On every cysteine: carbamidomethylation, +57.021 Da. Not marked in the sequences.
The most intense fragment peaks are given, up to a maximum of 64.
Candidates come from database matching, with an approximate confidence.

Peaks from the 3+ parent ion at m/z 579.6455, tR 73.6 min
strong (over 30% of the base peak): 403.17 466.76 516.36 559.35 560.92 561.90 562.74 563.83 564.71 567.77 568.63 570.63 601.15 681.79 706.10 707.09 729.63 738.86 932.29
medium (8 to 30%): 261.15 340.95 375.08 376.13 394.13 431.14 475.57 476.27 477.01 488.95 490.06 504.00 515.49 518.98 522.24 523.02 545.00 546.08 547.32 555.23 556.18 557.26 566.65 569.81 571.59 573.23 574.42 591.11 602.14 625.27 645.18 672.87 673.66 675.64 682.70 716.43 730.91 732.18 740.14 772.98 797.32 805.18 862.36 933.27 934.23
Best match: LFIGGLPYAVDDTSLR, 0.99
Mods: none; Elemental formula: C80H125N19O24; Calculated monoisotopic mass: 1735.9145 Da; Error: +0.1 ppm; Explained intensity: 43%; Bond coverage: 8 of 15; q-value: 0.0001; Stretches of unproven order: L1-F2, I3-G5, P7-A9, S14-R16
Explained peaks: 375.08 y3, 476.27 y4, 591.11 y5, 706.10 y6, 805.18 y7, 568.63 y10²⁺, 625.27 y11²⁺, 738.86 y14²⁺, 261.15 b2, 601.15 b6, 932.29 b9, 466.76 b9²⁺, 516.36 b10²⁺, 681.79 b13²⁺, 403.17 y7²⁺ or a4, 431.14 b4 or b8²⁺, 602.14 b6 iso1, 707.09 y6 iso1, 933.27 b9 iso1

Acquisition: Digestion was done with trypsin. Frag. method: CID. Fragment tolerance: 0.5 m/z.